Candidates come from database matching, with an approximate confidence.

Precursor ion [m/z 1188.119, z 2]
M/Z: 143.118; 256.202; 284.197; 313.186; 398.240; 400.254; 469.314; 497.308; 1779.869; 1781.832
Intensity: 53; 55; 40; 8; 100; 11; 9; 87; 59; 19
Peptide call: [Carbamidomethyl]-IINVVPGDSGVYSFEVQNPVGK (0.35); alternatively anything else (0.65)
Neutral mass: 2374.223 Da
Fragment ions:
- 143.118: a(1)
- 256.202: a(2)
- 284.197: b(2)
- 313.186: int. NVV
- 398.240: b(3)
- 400.254: y(4)
- 469.314: a(4)
- 497.308: b(4)
- 1779.869: y(17)

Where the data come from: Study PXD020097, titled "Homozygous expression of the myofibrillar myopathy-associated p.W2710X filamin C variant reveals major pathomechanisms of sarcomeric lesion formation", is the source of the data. The sample comes from Mus musculus. Laser microdissection of type I and II soleus fiber sarcoplasm; formic acid lysis, reduction/alkylation, tryptic digestion; ~200 ng peptides on UltiMate 3000 nano LC coupled to Q Exactive, label-free DDA; Mascot search, spectral counting. Recorded for this sample: material: soleus muscle fiber sarcoplasm, laser-microdissected; extract: tryptic digest. Digested with trypsin. Instrument = Q Exactive.